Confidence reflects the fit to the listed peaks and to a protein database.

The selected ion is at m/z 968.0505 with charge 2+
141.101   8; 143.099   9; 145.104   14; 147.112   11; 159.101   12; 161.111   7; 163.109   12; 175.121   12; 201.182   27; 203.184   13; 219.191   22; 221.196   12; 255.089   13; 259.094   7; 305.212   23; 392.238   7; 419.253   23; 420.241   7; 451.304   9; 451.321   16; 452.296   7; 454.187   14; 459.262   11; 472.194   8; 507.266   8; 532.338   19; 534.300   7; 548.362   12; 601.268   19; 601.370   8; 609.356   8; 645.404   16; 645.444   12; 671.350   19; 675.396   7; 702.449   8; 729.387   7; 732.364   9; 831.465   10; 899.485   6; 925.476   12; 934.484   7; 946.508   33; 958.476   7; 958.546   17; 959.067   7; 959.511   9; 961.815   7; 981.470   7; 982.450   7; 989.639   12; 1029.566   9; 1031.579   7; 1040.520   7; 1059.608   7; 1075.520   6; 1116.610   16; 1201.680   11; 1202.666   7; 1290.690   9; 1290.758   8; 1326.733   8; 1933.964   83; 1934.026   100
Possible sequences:
#1 (+304.21)-NLLGEDLGPLGTK(+304.21) (high, 99%)
Modified residues: an iTRAQ 8-plex tag on the N-terminus and an iTRAQ 8-plex tag on K13
Molecular formula: C72[13C]14H147N21[15N]2O26
Calculated mass: 1934.1298 Da
Precursor error: -22.4 ppm
Explained intensity: 19%
Bond coverage: 8 of 12
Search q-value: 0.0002
Neutral mass: 1934.086 Da
Ion assignments: 305.212 whole tag | 419.253 b(1) | 451.321 y(1) | 532.338 b(2) | 702.449 b(4) | 946.508 b(6) | 959.067 p-H2O++ | 989.639 y(7) | 1059.608 b(7) | 1116.610 b(8) | 1326.733 b(10)

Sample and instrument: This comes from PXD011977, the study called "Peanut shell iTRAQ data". Species sampled: Arachis hypogaea. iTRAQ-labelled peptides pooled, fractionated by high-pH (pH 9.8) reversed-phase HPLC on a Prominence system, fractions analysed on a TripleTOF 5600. Sample conditions: run type: fraction series; material: shell; extract: high-pH reversed-phase peptide fraction; itraq channels: mixed treatment conditions. Digestion: trypsin. Run on TripleTOF 5600.